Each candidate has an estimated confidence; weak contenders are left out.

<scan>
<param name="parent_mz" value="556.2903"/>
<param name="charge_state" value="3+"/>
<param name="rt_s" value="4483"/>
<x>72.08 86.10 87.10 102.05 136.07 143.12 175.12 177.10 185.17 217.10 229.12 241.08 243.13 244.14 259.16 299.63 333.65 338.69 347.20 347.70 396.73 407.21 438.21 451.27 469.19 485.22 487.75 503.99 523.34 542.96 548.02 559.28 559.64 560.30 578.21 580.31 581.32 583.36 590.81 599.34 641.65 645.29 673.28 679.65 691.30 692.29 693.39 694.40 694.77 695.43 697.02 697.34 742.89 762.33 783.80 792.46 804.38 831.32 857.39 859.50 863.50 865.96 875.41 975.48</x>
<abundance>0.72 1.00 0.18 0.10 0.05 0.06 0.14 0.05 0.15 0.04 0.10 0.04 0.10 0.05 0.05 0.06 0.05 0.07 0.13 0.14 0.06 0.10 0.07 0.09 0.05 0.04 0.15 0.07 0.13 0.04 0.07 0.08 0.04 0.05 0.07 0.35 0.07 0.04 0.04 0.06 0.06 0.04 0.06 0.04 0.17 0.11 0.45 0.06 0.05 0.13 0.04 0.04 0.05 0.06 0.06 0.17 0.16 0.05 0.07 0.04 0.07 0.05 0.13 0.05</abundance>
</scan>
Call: FGEEDILAVIEYLR, 99%
PTMs: none | Formula: C77H119N17O24 | Calculated monoisotopic mass: 1665.8614 Da | Error: -7.4 ppm | Explained intensity: 61% | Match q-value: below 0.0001 | From protein: Aldolase/synthase (PP_1791, Q88LY5) | Protein positions: 301-314 | Organism: Pseudomonas putida | Observed mass: 1665.849 Da | Residues the ladder does not order: F1-D5, Y12-L13
Fragment annotation: 175.12 -> y1+ | 451.27 -> y3+ | 580.31 -> y4+ | 693.39 -> y5+ | 347.20 -> y5++ | 792.46 -> y6+ | 396.73 -> y6++ | 863.50 -> y7+ | 578.21 -> b5+ | 691.30 -> b6+ | 804.38 -> b7+ | 875.41 -> b8+ | 338.69 -> y5-NH3++ | 673.28 -> b6-H2O+ | 857.39 -> b8-H2O+ | 177.10 -> a2+ | 243.13 -> internal IE | 72.08 -> immonium V | 86.10 -> immonium L/I | 102.05 -> immonium E | 136.07 -> immonium Y | 87.10 -> immonium L/I iso1

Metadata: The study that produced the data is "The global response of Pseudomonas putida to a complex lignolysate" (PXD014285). This sample is of Pseudomonas putida KT2440 origin. Sample conditions: strain: KT2440; material: cell pellet; time: 10 hours. The proteins had been digested by trypsin. Note that the instrument was 6550 iFunnel Q-TOF LC/MS.